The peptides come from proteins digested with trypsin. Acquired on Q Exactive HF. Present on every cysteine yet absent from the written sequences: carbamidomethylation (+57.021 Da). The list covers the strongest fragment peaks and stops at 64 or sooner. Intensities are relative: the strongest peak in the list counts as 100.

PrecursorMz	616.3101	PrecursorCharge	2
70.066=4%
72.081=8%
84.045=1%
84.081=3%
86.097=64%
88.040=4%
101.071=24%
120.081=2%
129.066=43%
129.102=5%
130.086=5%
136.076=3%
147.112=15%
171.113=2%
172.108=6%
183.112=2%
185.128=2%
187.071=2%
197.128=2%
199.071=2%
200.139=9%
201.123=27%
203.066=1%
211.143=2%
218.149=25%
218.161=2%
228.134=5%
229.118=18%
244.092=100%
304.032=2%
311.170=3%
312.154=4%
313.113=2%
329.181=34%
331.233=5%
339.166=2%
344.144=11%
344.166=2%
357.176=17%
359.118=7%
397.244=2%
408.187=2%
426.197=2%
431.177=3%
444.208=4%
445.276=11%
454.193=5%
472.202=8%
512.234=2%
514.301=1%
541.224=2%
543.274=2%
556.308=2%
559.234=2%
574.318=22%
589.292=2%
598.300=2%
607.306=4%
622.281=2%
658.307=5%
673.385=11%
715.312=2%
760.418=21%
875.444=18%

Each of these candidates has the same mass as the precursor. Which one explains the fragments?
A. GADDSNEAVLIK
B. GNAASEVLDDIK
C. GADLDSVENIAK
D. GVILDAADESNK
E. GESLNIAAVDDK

Final answer: C, GADLDSVENIAK.

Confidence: secure, 99%
Peak labels:
72.081 imm V
84.045 imm E-H2O
84.081 imm K-NH3
86.097 imm L/I
88.040 imm D
101.071 a2
129.066 b2
129.102 y1-H2O
130.086 y1-NH3
147.112 y1
185.128 int(IA)
187.071 int(AD)
200.139 y2-H2O
201.123 y2-NH3
203.066 int(DS)
218.149 y2
228.134 int(NI)
229.118 int(DL)
244.092 b3
329.181 a4
331.233 y3
339.166 b4-H2O
344.144 int(DLD)
357.176 b4
431.177 int(DLDS)
444.208 a5
445.276 y4
454.193 b5-H2O
472.202 b5
541.224 b6-H2O
543.274 y10-H2O^2
556.308 y5-H2O
559.234 b6
574.318 y5
607.306 p-H2O^2
658.307 b7
673.385 y6
760.418 y7
875.444 y8